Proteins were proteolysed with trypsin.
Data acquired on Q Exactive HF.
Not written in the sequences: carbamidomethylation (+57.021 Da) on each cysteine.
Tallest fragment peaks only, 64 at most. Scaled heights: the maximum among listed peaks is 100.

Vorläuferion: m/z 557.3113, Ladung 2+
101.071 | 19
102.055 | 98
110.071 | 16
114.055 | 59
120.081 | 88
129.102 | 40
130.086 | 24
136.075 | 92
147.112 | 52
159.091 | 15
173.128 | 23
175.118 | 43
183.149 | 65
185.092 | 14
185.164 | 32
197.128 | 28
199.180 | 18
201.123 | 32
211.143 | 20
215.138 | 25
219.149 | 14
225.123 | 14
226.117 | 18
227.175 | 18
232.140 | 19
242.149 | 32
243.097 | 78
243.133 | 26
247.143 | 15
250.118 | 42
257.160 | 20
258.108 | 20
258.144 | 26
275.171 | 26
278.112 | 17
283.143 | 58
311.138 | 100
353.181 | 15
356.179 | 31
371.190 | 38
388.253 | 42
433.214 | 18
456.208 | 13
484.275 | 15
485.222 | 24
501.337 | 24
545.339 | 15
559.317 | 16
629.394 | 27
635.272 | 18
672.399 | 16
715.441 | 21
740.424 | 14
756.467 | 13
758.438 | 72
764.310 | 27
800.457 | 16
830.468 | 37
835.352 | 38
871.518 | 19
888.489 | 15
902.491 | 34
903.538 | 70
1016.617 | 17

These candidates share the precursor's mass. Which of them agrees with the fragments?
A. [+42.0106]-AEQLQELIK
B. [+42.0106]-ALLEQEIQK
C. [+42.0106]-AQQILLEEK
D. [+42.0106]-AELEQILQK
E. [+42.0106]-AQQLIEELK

D fits best. Matched b and y ions per candidate: 4 for A, 4 for B, 2 for C, 11 for D and 2 for E.

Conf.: firm, 99%
Peak identities: 102.055 -> imm(E), 243.097 -> b(2), 758.438 -> y(6), 114.055 -> b(1), 147.112 -> y(1), 388.253 -> y(3), 129.102 -> y(1)-H2O, 371.190 -> LEQ internal, 356.179 -> b(3), 629.394 -> y(5), 258.144 -> y(2)-NH3, 275.171 -> y(2), 130.086 -> y(1)-NH3, 501.337 -> y(4), 485.222 -> b(4), 257.160 -> y(2)-H2O, 101.071 -> imm(Q), 871.518 -> y(7), 484.275 -> LEQI internal, 353.181 -> LEQ-H2O internal, 740.424 -> y(6)-H2O